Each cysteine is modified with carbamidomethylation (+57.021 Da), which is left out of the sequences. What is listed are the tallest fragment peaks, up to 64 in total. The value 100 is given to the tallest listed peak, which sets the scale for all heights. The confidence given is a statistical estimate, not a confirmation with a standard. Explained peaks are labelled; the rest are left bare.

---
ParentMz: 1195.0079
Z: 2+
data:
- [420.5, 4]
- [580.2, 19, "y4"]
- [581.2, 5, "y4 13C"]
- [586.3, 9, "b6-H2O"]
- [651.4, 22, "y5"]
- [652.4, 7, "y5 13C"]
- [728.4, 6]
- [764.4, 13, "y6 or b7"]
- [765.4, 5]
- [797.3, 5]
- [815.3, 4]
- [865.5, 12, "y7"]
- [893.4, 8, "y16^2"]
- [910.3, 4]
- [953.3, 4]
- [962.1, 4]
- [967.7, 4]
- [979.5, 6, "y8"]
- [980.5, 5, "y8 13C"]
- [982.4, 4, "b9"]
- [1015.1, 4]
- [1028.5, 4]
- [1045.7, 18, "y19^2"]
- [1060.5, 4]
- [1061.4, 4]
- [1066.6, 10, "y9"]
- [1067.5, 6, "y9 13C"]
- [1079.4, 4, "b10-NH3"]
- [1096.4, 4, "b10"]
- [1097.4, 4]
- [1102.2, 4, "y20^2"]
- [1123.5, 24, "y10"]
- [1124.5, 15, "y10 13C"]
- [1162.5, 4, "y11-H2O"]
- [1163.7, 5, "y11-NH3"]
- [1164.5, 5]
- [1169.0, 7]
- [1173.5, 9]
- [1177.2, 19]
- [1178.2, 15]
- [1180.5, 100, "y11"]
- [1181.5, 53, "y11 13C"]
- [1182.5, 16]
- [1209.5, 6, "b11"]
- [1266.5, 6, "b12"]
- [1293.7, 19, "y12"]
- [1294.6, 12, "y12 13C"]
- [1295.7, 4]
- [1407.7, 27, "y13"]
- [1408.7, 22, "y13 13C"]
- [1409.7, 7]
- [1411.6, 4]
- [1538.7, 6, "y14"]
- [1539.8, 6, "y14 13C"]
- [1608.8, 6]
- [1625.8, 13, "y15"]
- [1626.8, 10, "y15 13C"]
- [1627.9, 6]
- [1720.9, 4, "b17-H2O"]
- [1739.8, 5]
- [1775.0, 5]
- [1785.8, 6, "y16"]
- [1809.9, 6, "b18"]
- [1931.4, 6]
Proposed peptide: EGICGSCSMNIGGSNTLACLCK (99%)
Elemental formula: C92H157N29O35S5
Calculated mass: 2388.0000 Da
Mass error: +0.5 ppm
Neutral mass: 2388.001 Da

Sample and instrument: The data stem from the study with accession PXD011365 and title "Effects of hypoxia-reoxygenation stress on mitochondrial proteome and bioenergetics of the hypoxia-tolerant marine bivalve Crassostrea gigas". The sample was sourced from Magallana gigas. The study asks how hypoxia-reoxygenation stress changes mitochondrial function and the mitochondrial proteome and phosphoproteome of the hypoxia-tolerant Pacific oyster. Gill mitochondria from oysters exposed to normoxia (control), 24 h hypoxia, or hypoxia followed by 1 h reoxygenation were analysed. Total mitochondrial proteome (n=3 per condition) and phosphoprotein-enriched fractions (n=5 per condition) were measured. Experimental condition: material: gill mitochondria; extract: phosphoprotein-enriched mitochondrial proteins. The protease used was trypsin. Fragment masses are of low resolution, good to about 0.5 m/z.